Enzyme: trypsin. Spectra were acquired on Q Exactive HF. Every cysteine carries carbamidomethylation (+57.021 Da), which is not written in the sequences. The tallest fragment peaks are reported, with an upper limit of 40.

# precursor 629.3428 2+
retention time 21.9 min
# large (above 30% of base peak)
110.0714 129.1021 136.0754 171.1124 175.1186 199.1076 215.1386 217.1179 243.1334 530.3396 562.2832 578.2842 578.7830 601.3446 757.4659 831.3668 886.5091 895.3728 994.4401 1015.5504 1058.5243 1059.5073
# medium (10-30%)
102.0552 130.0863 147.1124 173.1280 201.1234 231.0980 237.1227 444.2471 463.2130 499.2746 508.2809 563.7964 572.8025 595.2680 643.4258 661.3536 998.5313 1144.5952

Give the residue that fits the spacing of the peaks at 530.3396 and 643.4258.
Spacing 113.0862 -> leucine or isoleucine (L/I), residue mass 113.0841.

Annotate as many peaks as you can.
102.06 -> imm(E), 175.12 -> y1, 215.14 -> a2, 243.13 -> b2, 499.27 -> y8-H2O²⁺, 508.28 -> y8²⁺, 530.34 -> y4, 563.80 -> y9-H2O²⁺, 572.80 -> y9²⁺, 643.43 -> y5, 757.47 -> y6, 886.51 -> y7, 998.53 -> y8-NH3, 1015.55 -> y8, 1144.60 -> y9

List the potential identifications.
1) LEEENINLKR | 0.99

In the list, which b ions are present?
b2.

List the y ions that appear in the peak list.
y1, y4, y5, y6, y7, y8 and y9.